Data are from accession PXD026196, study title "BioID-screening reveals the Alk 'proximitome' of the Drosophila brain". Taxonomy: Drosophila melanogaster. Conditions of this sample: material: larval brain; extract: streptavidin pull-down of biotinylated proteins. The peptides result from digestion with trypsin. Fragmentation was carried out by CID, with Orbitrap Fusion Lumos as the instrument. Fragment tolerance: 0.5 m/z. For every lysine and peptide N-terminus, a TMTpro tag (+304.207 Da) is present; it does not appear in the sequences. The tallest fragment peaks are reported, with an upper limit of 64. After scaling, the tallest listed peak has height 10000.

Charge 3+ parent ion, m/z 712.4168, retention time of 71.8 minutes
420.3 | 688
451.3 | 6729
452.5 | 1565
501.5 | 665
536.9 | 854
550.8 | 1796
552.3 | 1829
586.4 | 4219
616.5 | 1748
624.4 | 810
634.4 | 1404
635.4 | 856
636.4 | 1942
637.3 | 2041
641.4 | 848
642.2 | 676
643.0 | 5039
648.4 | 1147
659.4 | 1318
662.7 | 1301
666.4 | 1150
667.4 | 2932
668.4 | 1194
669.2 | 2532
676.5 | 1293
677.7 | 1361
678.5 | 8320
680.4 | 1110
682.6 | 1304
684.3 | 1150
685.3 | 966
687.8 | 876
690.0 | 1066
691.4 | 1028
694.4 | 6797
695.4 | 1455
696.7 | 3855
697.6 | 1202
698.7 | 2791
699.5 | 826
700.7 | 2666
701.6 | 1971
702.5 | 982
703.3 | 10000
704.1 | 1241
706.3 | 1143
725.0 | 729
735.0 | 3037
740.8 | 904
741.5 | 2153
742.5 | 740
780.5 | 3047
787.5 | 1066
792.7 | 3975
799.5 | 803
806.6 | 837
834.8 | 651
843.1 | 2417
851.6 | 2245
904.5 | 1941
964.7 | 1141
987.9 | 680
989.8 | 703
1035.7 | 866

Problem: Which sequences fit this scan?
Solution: LGYEHPVAIALDTK 0.99

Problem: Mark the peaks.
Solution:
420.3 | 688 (?)
451.3 | 6729 (y1)
452.5 | 1565 (y1 isotope)
501.5 | 665 (b6(2+))
536.9 | 854 (?)
550.8 | 1796 (b7(2+))
552.3 | 1829 (y2)
586.4 | 4219 (b8(2+))
616.5 | 1748 (y9(2+))
624.4 | 810 (?)
634.4 | 1404 (?)
635.4 | 856 (?)
636.4 | 1942 (?)
637.3 | 2041 (?)
641.4 | 848 (?)
642.2 | 676 (?)
643.0 | 5039 (b9(2+))
648.4 | 1147 (?)
659.4 | 1318 (?)
662.7 | 1301 (?)
666.4 | 1150 (?)
667.4 | 2932 (y3)
668.4 | 1194 (y3 isotope)
669.2 | 2532 (?)
676.5 | 1293 (?)
677.7 | 1361 (?)
678.5 | 8320 (b10(2+))
680.4 | 1110 (?)
682.6 | 1304 (?)
684.3 | 1150 (?)
685.3 | 966 (?)
687.8 | 876 (?)
690.0 | 1066 (?)
691.4 | 1028 (?)
694.4 | 6797 (?)
695.4 | 1455 (?)
696.7 | 3855 (?)
697.6 | 1202 (?)
698.7 | 2791 (?)
699.5 | 826 (?)
700.7 | 2666 (?)
701.6 | 1971 (?)
702.5 | 982 (?)
703.3 | 10000 (?)
704.1 | 1241 (?)
706.3 | 1143 (?)
725.0 | 729 (?)
735.0 | 3037 (b11(2+))
740.8 | 904 (?)
741.5 | 2153 (?)
742.5 | 740 (?)
780.5 | 3047 (y4)
787.5 | 1066 (?)
792.7 | 3975 (b12(2+))
799.5 | 803 (?)
806.6 | 837 (?)
834.8 | 651 (?)
843.1 | 2417 (b13(2+))
851.6 | 2245 (y5)
904.5 | 1941 (b5)
964.7 | 1141 (y6)
987.9 | 680 (?)
989.8 | 703 (?)
1035.7 | 866 (y7)

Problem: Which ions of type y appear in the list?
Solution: y1, y2, y3, y4, y5, y6, y7 and y9.